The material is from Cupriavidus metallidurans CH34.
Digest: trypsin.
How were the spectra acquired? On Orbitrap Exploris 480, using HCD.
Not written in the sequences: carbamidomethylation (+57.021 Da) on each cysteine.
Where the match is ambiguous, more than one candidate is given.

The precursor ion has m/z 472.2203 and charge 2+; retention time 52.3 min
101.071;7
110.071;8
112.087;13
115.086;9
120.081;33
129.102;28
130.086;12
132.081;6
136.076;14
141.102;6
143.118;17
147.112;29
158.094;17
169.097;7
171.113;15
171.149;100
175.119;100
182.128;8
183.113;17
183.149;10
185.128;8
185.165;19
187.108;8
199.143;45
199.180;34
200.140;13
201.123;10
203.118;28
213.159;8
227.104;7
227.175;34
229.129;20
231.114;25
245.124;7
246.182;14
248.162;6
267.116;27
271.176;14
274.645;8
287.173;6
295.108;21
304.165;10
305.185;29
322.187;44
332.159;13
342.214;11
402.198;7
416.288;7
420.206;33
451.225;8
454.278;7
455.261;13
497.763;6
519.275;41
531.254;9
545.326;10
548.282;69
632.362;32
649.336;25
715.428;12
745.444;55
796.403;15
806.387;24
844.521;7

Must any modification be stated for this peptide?
Yes, oxidation on M1.

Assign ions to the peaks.
175.119: y(1)+ +R, 322.187: y(2)+ +F, 451.225: y(3)+ +E, 548.282: y(4)+ +P, 274.645: y(4)++, 649.336: y(5)+ +T, 796.403: y(6)+ +F, 295.108: b(2)+ +M[Oxidation]F, 158.094: y(1)-NH3+, 531.254: y(4)-NH3+, 231.114: b(2)-CH4SO+, 332.159: b(3)-CH4SO+, 267.116: a(2)+, 112.087: imm(R-NH3), 120.081: imm(F)

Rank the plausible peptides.
M[Oxidation]FTPEFR
Probability: 99%
Other candidates: nothing close

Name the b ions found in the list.
b2.

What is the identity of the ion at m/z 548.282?
Ion: y(4)+. m/z: 548.282. Corresponds to the last 4 residues (PEFR), charge 1+.

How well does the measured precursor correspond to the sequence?
Theoretical m/z = 472.2207, thus error = -0.9 ppm.